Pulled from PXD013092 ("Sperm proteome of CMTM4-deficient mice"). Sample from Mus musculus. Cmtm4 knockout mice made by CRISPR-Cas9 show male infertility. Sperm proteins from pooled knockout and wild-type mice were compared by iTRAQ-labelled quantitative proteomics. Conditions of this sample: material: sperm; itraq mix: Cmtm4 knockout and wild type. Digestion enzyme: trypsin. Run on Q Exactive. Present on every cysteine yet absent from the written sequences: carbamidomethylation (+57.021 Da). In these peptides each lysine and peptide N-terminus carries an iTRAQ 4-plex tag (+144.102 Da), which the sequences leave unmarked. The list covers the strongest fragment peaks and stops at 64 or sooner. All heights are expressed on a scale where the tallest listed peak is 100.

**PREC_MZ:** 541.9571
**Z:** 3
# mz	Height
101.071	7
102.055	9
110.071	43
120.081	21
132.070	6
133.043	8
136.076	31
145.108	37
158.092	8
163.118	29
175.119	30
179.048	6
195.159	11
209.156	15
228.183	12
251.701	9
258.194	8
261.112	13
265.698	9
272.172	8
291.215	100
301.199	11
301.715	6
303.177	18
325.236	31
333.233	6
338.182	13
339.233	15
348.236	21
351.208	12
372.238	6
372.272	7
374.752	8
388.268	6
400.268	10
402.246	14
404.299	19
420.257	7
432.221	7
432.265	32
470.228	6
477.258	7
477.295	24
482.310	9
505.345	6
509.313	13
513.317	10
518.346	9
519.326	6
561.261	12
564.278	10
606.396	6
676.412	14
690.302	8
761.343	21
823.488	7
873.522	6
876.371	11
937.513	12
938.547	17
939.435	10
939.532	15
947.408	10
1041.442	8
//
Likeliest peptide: KLFADAEEEQR
ID confidence: high
Modified residues: only the fixed ones
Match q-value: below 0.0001
Protein: Vesicle-fusing ATPase (Nsf, P46460)
Species: Mus musculus
Measured neutral mass: 1622.849 Da
Fragment annotation: 101.07 [imm Q], 102.06 [imm E], 120.08 [imm F], 145.11 [tag ion], 158.09 [y1-NH3], 175.12 [y1], 209.16 [b1(2+)], 265.70 [b2(2+)], 303.18 [y2], 339.23 [b3(2+)], 374.75 [b4(2+)], 432.22 [y3], 432.27 [b5(2+)], 561.26 [y4], 690.30 [y5], 761.34 [y6], 876.37 [y7], 947.41 [y8]